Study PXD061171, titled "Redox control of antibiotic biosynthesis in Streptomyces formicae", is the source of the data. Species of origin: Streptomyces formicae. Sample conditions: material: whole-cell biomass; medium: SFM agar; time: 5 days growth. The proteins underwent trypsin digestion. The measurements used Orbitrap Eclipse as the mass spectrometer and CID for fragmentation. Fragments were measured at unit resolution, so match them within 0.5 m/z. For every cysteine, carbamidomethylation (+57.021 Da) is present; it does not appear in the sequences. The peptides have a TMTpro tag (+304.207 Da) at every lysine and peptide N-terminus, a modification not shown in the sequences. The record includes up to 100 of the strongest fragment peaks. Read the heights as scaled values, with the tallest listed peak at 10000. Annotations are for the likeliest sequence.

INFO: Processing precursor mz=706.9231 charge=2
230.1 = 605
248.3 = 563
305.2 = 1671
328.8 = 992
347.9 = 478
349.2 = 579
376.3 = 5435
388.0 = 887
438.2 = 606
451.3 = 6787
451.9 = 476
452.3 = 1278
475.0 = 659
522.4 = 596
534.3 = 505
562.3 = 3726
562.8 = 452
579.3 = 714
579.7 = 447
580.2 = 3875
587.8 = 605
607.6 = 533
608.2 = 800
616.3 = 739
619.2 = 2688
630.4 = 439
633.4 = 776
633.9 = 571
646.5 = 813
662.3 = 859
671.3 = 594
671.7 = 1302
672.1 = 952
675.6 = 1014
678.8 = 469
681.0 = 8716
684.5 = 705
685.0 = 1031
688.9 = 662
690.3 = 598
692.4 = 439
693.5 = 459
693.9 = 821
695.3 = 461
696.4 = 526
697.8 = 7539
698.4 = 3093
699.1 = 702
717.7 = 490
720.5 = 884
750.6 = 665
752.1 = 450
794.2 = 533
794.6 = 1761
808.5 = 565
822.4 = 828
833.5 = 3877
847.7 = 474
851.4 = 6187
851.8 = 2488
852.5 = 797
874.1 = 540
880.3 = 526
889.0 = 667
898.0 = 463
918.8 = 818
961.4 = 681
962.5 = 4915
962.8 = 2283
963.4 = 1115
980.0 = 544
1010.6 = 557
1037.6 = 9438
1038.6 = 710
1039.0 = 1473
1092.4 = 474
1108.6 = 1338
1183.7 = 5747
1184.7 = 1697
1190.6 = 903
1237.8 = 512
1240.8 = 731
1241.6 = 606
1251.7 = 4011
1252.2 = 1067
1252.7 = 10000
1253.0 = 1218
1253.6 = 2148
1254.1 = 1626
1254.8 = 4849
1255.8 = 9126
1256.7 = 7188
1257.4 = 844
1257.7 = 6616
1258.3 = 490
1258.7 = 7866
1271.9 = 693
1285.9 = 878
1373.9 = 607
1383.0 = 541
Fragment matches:
mz,ion
451.3,y1
580.2,y2
693.5,y3
794.6,y4
851.4,y5
1037.6,y6
376.3,b1
562.3,b2
619.2,b3
720.5,b4
833.5,b5
962.5,b6
675.6,y3-H2O
534.3,a2
692.4,a4
697.8,precursor-H2O²⁺
1038.6,y6+i
First choice: AWGTIEK (99%)
Modifications: only the fixed ones; Chemical formula: C53[13C]14H107N11[15N]4O17; Calculated mass: 1411.8320 Da; Matched intensity: 32%; Bonds covered: 6 of 6; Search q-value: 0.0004; Measured neutral mass: 1411.832 Da; Order not fixed by the main ion series: none